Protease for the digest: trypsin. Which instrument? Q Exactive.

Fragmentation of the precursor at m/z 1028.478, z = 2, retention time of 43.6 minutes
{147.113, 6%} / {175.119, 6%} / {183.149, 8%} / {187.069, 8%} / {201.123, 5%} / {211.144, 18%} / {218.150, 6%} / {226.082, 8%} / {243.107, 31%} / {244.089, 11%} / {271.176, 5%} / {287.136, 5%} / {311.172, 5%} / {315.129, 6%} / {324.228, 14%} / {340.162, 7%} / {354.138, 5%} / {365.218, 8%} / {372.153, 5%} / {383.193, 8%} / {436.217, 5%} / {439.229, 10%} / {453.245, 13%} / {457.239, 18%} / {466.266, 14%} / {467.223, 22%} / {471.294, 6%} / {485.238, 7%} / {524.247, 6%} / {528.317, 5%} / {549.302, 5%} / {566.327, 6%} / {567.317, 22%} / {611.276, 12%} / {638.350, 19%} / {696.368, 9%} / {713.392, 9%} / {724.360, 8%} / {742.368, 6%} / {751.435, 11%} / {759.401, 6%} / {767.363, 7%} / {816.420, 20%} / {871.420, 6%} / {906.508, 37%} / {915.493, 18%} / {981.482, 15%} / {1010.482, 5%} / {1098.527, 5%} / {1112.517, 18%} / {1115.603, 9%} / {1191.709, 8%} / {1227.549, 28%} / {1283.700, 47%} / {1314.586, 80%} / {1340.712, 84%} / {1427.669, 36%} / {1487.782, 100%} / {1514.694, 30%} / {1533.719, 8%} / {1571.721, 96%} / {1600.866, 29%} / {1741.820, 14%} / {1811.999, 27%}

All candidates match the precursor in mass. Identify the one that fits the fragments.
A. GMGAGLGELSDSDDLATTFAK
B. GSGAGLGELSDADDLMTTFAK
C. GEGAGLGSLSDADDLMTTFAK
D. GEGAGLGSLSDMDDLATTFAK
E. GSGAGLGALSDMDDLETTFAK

Option: D; peptide: GEGAGLGSLSDMDDLATTFAK. Series b and y, matched ions: 8 for A, 10 for B, 19 for C, 22 for D and 6 for E.

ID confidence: firm, 99%
Fragment matches:
y1 147.11
y2 218.15
y3 365.22
y4 466.27
y5 567.32
y6 638.35
y7 751.44
y9 981.48
y10 1112.52
y11 1227.55
y12 1314.59
y13 1427.67
y14 1514.69
y15 1571.72
y17 1741.82
y17++ 871.42
b2 187.07
b3 244.09
b4 315.13
b5 372.15
b6 485.24
b9 742.37
y2-NH3 201.12
y5-H2O 549.30
b3-H2O 226.08
b5-H2O 354.14
b6-H2O 467.22
b7-H2O 524.25
b8-H2O 611.28
b9-H2O 724.36
a4 287.14
a6 457.24
Apparently also in the isolation window: NQPLIFGPASIVGGPLSTER/2 at m/z 1027.05, with y1 175.12, b2 243.11, b3 340.16, b4 453.25, b5 566.33, b6 713.39, y7 759.40, y8 816.42, y9 915.49, y11 1115.60, y13 1283.70, y14 1340.71, y15 1487.78, y16 1600.87